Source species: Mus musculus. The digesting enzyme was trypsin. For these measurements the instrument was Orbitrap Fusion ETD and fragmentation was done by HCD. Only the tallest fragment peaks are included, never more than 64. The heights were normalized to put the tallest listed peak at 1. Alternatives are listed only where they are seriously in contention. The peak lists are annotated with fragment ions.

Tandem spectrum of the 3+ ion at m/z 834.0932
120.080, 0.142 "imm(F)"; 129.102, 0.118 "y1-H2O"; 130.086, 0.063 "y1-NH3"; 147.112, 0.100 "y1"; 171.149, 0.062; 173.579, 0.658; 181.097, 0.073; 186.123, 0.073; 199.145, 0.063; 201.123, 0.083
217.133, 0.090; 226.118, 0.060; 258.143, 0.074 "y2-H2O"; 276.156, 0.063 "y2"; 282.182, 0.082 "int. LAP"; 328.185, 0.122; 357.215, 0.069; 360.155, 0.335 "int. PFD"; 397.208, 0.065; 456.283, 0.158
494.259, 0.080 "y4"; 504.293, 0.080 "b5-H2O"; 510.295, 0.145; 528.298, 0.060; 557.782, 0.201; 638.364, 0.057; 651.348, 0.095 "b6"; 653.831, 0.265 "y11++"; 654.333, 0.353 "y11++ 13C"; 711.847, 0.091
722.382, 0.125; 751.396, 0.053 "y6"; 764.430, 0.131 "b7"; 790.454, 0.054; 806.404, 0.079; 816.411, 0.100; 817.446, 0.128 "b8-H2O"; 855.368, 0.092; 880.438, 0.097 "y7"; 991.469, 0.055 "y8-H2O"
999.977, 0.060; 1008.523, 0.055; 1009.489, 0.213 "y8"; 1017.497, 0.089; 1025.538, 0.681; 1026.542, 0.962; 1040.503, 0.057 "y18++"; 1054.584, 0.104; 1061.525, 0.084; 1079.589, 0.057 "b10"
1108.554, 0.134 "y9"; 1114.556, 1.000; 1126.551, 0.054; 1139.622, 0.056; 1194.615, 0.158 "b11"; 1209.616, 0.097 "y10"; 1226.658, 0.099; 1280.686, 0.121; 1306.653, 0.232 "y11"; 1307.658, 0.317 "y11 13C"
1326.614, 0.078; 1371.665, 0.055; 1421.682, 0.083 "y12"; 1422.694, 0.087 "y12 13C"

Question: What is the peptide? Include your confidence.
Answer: IGLHTELAPFDPTVEEKEAFEK, 99%

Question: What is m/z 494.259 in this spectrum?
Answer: The ion observed at m/z 494.259 is y4. It represents the last 4 residues (AFEK), charge 1+.

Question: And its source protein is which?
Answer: Secretoglobin family 2B member 2 (Scgb2b2, Q6UGQ3), residues 40 to 61.